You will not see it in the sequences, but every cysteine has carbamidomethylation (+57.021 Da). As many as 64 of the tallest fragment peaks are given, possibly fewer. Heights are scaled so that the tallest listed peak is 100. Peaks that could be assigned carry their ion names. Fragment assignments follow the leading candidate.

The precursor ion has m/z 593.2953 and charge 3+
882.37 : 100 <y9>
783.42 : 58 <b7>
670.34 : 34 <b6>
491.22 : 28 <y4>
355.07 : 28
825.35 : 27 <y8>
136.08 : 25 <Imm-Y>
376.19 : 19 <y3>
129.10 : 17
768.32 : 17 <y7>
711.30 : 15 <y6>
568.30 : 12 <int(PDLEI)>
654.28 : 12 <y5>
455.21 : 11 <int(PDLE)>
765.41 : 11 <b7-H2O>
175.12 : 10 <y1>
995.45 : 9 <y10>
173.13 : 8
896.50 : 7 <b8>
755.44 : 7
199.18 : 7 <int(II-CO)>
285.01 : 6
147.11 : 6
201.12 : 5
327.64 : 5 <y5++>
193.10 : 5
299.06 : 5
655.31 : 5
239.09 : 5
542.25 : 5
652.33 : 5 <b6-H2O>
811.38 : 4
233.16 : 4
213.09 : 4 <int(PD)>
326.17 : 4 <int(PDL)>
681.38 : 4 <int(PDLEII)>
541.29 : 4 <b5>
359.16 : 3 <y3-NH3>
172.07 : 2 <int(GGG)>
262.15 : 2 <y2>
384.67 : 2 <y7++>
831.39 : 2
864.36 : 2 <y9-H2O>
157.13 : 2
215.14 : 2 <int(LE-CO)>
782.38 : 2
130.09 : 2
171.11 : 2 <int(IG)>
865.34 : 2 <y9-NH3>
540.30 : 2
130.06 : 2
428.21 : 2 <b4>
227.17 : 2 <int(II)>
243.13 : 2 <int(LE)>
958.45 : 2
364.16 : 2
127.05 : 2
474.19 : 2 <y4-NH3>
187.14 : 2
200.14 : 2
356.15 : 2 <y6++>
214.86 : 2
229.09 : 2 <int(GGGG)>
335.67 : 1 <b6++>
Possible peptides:
1. KSPDLEIIGGGGYDNSR [99%]
Modifications: none; Formula: C75H120N22O28; Calculated mass: 1776.8642 Da; Error: -0.1 ppm; Bonds covered: 13 of 16; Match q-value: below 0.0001; Organism: Nasonia vitripennis; Residues the ladder does not order: K1-D4

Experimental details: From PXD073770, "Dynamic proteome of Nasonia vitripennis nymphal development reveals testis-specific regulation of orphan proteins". Taxonomy: Nasonia vitripennis. Proteolysis: trypsin. Data were collected on Q Exactive HF.